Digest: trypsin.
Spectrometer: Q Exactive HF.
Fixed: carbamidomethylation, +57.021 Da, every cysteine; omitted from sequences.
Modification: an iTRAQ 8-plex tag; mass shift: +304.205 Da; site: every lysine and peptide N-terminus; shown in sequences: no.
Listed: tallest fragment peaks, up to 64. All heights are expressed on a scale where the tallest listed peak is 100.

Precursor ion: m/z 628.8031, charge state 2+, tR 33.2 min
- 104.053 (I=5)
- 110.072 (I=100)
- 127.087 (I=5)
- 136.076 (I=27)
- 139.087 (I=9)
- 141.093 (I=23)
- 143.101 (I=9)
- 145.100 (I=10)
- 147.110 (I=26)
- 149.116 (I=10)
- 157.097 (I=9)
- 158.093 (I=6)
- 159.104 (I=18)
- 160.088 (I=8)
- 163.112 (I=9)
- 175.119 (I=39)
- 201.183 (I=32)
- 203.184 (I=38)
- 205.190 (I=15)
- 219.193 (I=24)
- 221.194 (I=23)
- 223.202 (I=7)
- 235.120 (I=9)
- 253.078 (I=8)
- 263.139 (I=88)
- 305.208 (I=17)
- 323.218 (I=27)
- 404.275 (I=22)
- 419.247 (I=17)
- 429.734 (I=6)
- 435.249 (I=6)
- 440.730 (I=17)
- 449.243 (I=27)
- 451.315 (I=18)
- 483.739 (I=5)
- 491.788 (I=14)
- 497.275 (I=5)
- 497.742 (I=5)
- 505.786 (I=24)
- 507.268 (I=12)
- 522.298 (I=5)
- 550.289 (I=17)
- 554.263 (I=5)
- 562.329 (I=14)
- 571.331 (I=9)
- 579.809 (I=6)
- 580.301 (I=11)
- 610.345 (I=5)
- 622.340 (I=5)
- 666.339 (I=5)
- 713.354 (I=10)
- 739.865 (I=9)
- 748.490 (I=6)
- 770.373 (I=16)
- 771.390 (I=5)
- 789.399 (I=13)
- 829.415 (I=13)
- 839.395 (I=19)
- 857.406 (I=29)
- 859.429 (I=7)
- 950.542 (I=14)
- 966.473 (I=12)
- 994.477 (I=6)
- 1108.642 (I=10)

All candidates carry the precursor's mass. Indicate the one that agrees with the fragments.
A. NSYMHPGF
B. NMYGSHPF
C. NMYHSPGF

Choice B, NMYGSHPF. Number of matched b and y ions: 0 for A, 7 for B and 2 for C.

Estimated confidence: probable
Assignments: 263.139 y2 | 419.247 b1 | 550.289 b2 | 713.354 b3 | 770.373 b4 | 857.406 b5 | 994.477 b6 | 497.742 b6(2+) | 839.395 b5-H2O | 522.298 a2 | 829.415 a5 | 966.473 a6 | 104.053 immonium M | 110.072 immonium H | 136.076 immonium Y | 305.208 cleaved tag